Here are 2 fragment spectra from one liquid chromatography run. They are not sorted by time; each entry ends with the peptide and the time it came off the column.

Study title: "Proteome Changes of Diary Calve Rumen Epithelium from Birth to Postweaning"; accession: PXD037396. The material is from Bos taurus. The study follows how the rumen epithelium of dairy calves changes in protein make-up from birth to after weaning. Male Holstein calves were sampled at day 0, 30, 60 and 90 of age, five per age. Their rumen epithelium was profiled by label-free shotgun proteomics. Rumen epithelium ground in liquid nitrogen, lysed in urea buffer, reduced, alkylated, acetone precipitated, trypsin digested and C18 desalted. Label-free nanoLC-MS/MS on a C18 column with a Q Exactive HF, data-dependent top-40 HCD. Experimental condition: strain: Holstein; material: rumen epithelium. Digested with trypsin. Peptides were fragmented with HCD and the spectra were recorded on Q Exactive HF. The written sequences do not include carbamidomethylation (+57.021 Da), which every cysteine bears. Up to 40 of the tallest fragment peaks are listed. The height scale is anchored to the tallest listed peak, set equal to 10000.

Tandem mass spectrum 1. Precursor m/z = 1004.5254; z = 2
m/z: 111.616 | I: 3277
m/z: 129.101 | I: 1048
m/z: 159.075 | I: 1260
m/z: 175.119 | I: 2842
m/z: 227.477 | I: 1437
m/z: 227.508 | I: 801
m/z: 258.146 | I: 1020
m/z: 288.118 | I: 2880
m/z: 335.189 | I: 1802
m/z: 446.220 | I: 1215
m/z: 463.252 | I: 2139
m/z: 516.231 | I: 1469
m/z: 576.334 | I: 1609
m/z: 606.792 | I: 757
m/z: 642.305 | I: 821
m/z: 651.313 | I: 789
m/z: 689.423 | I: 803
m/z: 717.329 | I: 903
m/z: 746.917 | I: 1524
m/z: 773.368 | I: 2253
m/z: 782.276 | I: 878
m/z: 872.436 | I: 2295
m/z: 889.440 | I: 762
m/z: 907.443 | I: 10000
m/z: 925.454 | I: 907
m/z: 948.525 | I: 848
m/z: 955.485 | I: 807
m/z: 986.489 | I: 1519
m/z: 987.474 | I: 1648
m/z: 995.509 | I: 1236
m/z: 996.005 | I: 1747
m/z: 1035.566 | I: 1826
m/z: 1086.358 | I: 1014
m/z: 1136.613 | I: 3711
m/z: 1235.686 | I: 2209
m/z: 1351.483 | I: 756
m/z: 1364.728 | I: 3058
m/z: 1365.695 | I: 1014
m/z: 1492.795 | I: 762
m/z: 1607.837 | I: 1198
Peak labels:
129.101	y1-18
159.075	b2
258.146	internal-KE
288.118	b3
335.189	y3
446.220	y4-17
463.252	y4
516.231	b5
576.334	y5
651.313	b13-18^2
689.423	y6
746.917	y14^2
773.368	b7
872.436	b8
948.525	y9
955.485	b9-18
995.509	p-18^2
996.005	p-17^2
1035.566	y10
1136.613	y11
1235.686	y12
1364.728	y13
1492.795	y14
1607.837	y15
Call: SAELN[Deamidated]KEVTSSTALIQTSK - confident, 99%
RT (min): 33.1

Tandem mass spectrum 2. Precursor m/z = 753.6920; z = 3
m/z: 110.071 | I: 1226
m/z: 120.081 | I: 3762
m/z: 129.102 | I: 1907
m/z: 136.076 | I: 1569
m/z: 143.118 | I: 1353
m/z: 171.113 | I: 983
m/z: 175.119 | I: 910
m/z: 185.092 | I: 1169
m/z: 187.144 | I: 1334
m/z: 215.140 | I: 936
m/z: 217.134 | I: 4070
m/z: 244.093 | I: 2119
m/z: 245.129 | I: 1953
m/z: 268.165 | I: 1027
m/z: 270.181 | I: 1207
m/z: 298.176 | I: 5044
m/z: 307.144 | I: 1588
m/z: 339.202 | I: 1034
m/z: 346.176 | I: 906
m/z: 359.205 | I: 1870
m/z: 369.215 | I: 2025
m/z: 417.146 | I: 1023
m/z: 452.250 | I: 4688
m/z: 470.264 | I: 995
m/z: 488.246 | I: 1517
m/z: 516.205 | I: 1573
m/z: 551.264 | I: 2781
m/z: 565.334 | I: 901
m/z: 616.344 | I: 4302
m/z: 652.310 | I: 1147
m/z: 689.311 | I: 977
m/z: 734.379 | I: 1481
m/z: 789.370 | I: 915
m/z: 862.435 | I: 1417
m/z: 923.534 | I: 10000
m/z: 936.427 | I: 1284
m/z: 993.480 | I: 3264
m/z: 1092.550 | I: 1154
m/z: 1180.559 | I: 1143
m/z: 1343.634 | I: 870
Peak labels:
110.071	immonium H
120.081	immonium F
129.102	y1-18
136.076	immonium Y
217.134	a2
245.129	b2
307.144	y2
346.176	b3
551.264	y4
652.310	y5
689.311	b6
789.370	y6
936.427	y7
1180.559	y9
1343.634	y10
Call: PFTLDDVQYMIFHTPFCK - confident, 99%
RT (min): 54.7